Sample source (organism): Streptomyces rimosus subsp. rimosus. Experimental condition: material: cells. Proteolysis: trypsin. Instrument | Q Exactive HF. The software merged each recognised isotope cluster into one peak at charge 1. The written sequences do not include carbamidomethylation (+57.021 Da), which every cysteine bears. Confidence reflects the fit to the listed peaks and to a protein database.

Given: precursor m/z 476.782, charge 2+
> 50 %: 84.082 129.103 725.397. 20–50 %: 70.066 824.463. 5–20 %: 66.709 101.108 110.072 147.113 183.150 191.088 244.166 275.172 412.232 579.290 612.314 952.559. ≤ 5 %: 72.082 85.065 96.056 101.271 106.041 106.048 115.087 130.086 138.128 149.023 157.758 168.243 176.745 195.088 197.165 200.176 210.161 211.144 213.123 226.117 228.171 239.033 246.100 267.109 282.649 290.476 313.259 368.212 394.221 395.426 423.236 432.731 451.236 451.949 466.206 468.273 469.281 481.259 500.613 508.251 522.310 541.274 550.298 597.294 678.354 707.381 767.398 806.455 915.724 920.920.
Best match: KVLAEHGAK (99%)
Modified residues: none
Elemental formula: C42H73N13O12
Calculated monoisotopic mass: 951.5502 Da
Intensity explained: 73%
Protein's organism: Streptomyces rimosus
Precursor neutral mass: 951.549 Da
Residues whose order the peaks leave open: none
Fragment assignments: 72.082 imm V, 84.082 imm K-NH3, 101.108 a1+, 110.072 imm H, 129.103 y1-H2O+, 130.086 y1-NH3+, 147.113 y1+, 200.176 a2+, 210.161 b2-H2O+, 211.144 b2-NH3+, 228.171 b2+, 275.172 y3+, 313.259 a3+, 368.212 b7++, 394.221 y4-H2O+, 412.232 y4+, 468.273 precursor-NH3++, 541.274 y5+, 612.314 y6+, 707.381 y7-H2O+, 725.397 y7+, 806.455 b8+, 824.463 y8+, 952.559 precursor+